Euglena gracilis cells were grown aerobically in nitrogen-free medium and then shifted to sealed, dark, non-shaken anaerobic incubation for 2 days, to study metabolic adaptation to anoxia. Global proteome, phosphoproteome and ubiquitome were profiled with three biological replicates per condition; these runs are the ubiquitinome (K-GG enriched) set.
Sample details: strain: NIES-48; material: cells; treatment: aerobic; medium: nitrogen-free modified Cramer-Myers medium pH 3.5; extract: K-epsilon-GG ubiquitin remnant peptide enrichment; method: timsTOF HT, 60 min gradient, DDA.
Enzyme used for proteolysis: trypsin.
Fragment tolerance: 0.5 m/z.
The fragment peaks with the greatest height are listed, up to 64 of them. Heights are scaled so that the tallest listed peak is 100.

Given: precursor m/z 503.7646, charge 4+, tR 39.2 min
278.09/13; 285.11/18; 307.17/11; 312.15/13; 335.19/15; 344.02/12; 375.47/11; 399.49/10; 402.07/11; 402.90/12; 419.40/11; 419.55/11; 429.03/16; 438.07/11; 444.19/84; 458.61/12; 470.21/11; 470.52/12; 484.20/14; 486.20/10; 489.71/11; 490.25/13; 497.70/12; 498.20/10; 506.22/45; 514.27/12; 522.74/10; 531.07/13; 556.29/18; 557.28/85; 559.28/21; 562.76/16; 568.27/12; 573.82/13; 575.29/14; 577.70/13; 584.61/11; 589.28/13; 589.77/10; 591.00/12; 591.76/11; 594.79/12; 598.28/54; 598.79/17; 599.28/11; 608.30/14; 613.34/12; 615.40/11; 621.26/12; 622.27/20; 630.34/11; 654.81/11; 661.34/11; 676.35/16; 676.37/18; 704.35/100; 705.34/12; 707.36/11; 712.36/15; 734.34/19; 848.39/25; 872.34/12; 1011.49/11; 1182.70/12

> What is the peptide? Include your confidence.
* RATDIFLAIYNIHHDGR (0.99)

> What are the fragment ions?
312.15: b3-17, 444.19: b4, 484.20: y4, 506.22: y8^2+, 557.28: b5, 562.76: y9^2+, 573.82: b10-18^2+, 598.28: y10^2+, 621.26: y5, 654.81: y11^2+, 676.37: a6, 704.35: b6, 705.34: b6 M+1, 734.34: y6, 848.39: y7, 1011.49: y8

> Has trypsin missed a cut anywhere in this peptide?
1, C-terminal to R1.

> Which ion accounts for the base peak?
m/z 704.35, ion b6, the first 6 residues (RATDIF), charge 1+.